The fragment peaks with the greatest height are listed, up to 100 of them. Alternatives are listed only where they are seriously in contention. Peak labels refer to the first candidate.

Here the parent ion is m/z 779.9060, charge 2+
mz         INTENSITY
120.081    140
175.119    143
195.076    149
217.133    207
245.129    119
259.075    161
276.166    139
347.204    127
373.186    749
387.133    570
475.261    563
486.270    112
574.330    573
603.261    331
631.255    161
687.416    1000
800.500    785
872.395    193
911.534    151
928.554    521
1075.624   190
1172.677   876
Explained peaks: y1 at 175.119, y2 at 276.166, y3 at 347.204, y4 at 475.261, y5 at 574.330, y6 at 687.416, y7 at 800.500, y8 at 928.554, y9 at 1075.624, y10 at 1172.677, b2 at 259.075, b3 at 387.133, b5 at 631.255, b7 at 872.395, y8-17 at 911.534, b2-64 at 195.076, a5 at 603.261, internal PF-28 at 217.133, internal PF at 245.129, internal QPF at 373.186, internal PFQI at 486.270, immonium F at 120.081
Best match: [Gln->pyro-Glu]-QM[Oxidation]QPFQILVQATR (0.99)
Molecular formula: C69H111N19O20S; Theoretical neutral mass: 1557.7973 Da; Matched intensity: 100%; Bonds covered: 11 of 12; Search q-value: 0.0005; Source protein: MAM and LDL-receptor class A domain-containing protein 1 (MALRD1, A0A2B4S394); Location: 7215-7227; Measured neutral mass: 1557.797 Da; Stretches of unproven order: Q1-M2

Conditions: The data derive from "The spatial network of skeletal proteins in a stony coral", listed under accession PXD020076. Organism of origin: Stylophora pistillata. Sample details: material: skeleton (cleaned skeletal powder); treatment: BS3 cross-linking; extract: EDTA-soluble skeletal organic matrix. The digestion used trypsin. Analysis was carried out on Q Exactive HF.